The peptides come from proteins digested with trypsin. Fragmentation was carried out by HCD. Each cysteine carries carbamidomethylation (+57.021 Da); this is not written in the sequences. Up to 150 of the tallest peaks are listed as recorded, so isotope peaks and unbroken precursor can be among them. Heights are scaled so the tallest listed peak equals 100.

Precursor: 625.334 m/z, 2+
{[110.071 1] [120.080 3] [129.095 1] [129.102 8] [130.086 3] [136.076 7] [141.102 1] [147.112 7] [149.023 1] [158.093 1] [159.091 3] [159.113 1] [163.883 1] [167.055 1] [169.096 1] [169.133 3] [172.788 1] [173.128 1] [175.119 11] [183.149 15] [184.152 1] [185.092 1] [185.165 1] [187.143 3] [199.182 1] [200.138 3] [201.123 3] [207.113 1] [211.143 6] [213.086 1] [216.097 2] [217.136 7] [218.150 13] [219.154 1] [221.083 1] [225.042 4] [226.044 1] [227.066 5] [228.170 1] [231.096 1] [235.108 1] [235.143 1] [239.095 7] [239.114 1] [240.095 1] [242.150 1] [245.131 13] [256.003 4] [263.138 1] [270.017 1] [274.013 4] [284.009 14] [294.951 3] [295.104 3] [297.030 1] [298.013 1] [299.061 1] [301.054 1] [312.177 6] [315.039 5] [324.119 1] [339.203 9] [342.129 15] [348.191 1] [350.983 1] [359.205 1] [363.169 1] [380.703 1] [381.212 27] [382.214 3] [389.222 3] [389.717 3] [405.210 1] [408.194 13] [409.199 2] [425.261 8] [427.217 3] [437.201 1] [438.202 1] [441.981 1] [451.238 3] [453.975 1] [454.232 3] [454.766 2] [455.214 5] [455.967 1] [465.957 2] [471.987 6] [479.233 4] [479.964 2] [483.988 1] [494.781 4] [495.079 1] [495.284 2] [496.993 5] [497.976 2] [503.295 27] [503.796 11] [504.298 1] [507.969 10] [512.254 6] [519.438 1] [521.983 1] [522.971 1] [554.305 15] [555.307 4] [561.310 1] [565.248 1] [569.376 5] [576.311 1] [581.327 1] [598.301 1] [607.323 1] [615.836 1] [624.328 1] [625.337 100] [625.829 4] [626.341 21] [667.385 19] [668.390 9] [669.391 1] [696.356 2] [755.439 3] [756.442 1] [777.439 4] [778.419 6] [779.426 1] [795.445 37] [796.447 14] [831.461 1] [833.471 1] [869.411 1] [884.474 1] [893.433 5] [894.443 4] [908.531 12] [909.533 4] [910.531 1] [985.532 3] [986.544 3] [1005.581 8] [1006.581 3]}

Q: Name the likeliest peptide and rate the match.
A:
  [Acetyl]-SDPIQLEIHR, 0.90

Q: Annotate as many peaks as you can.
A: Imm-H 110.071; y1-17 158.093; y1 175.119; b2-18 227.066; y2 312.177; b3-18 324.119; internal-PIQ 339.203; b3 342.129; y6-18^2 389.222; y6-17^2 389.717; y3 425.261; a4 427.217; b4-18 437.201; internal-DPIQ 454.232; y7^2 454.766; b4 455.214; y8-17^2 494.781; y8-17^2 isotope 495.284; y8^2 503.295; y8^2 isotope 503.796; y8^2 2nd isotope 504.298; y4 554.305; y4 isotope 555.307; internal-PIQLE 581.327; y5 667.385; y5 isotope 668.390; y5 2nd isotope 669.391; b6 696.356; y6-18 777.439; y6-17 778.419; y6-17 isotope 779.426; y6 795.445; y6 isotope 796.447; y7 908.531; y7 isotope 909.533; y7 2nd isotope 910.531; y8 1005.581; y8 isotope 1006.581

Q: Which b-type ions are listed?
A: b3, b4 and b6.

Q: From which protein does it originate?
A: High affinity immunoglobulin gamma Fc receptor I (FCGR1A, P12314), residues 93 to 102 (not unique: other genes encoding it, 1).